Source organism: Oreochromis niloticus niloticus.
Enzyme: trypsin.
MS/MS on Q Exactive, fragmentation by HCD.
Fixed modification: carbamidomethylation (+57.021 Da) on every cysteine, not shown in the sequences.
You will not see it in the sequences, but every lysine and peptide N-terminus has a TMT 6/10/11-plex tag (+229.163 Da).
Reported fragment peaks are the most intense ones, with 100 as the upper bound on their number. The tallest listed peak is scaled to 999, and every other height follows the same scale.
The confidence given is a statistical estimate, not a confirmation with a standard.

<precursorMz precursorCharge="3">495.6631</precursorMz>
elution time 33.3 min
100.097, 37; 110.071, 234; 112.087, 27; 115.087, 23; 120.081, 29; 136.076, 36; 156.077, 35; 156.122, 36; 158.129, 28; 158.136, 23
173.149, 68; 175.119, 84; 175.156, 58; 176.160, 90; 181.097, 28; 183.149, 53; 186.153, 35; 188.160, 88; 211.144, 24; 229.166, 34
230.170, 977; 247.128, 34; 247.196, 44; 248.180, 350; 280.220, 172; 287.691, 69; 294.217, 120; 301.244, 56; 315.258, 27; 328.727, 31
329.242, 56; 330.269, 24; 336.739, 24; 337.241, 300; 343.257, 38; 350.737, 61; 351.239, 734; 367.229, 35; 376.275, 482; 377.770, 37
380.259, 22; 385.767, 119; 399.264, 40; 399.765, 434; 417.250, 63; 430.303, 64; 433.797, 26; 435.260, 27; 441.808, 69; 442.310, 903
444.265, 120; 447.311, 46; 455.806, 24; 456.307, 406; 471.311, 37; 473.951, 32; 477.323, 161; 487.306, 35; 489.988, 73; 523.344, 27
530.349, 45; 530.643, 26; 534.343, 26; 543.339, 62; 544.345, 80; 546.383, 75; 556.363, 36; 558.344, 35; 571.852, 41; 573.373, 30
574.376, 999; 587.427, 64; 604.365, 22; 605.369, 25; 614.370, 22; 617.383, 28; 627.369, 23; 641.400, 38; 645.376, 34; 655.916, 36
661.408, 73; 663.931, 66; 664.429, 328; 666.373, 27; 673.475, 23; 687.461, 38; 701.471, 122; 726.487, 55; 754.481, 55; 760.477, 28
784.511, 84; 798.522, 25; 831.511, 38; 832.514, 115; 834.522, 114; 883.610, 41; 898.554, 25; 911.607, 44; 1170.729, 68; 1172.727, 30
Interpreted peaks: 376.28 (y1), 477.32 (y2), 574.38 (y3), 287.69 (y3^2+), 687.46 (y4), 784.51 (y5), 898.55 (y6), 587.43 (b1), 294.22 (b1^2+), 701.47 (b2), 351.24 (b2^2+), 798.52 (b3), 399.77 (b3^2+), 911.61 (b4), 456.31 (b4^2+), 556.36 (y3-H2O), 673.48 (a2), 883.61 (a4), 489.99 (p-NH3^3+), 230.17 (intact tag)
Assignment: KNPLPTK
Chance of being right: 99%
Modifications: only the fixed ones
Calculated monoisotopic mass: 1483.9695 Da
Error: -1.4 ppm
Intensity explained: 47%
Backbone bonds with an ion: 6 of 6
Neutral mass: 1483.967 Da
Termini: one end was not made by the enzyme
Order taken from the database: none